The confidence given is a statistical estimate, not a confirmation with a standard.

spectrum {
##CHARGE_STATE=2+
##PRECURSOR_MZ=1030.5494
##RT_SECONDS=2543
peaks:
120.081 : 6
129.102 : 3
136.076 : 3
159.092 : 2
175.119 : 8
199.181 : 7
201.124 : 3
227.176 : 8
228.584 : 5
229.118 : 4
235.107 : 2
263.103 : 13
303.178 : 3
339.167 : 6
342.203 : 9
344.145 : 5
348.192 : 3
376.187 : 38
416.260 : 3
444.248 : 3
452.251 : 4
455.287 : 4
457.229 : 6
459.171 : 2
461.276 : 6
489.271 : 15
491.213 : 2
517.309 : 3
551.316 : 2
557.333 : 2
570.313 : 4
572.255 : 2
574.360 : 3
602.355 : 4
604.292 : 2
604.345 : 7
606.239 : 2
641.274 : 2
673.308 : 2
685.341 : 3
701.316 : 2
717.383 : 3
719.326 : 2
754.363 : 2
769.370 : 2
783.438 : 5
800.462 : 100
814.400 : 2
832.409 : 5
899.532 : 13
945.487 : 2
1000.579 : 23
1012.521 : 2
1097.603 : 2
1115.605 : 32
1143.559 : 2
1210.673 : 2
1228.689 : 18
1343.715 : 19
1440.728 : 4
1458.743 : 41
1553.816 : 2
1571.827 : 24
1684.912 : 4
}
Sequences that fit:
  FDILLDDLDTVPVSTLQR, firm
PTMs: none; Theoretical neutral mass: 2059.0837 Da; Precursor error: +0.2 ppm; Matched intensity: 89%; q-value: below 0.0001; Residues whose order the peaks leave open: F1-D2, P12-V13
Interpreted peaks: 120.081 = immonium F | 175.119 = y1 | 199.181 = internal IL-CO | 201.124 = internal TV | 227.176 = internal IL | 229.118 = internal DI | 235.107 = a2 | 263.103 = b2 | 303.178 = y2 | 342.203 = internal DIL | 344.145 = internal LDD | 348.192 = a3 | 376.187 = b3 | 416.260 = y3 | 455.287 = internal DILL | 457.229 = internal LLDD | 459.171 = internal DDLD | 461.276 = a4 | 489.271 = b4 | 517.309 = y4 | 574.360 = a5 | 602.355 = b5 | 604.345 = y5 | 717.383 = b6 | 783.438 = y7-NH3 | 800.462 = y7 | 814.400 = b7-H2O | 832.409 = b7 | 899.532 = y8 | 945.487 = b8 | 1000.579 = y9 | 1097.603 = y10-H2O | 1115.605 = y10 | 1143.559 = b10-H2O | 1210.673 = y11-H2O | 1228.689 = y11 | 1343.715 = y12 | 1440.728 = y13-H2O | 1458.743 = y13 | 1553.816 = y14-H2O | 1571.827 = y14 | 1684.912 = y15

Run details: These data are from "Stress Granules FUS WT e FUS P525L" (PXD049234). Organism: Homo sapiens. Sample conditions: material: stress granule immunoprecipitate; genotype: FUS wild type; treatment: anti-GFP pull-down (GFP-G3BP1); stress: sodium arsenite 0.5 mM. The digestion used trypsin. Setup: Orbitrap Exploris 480, HCD.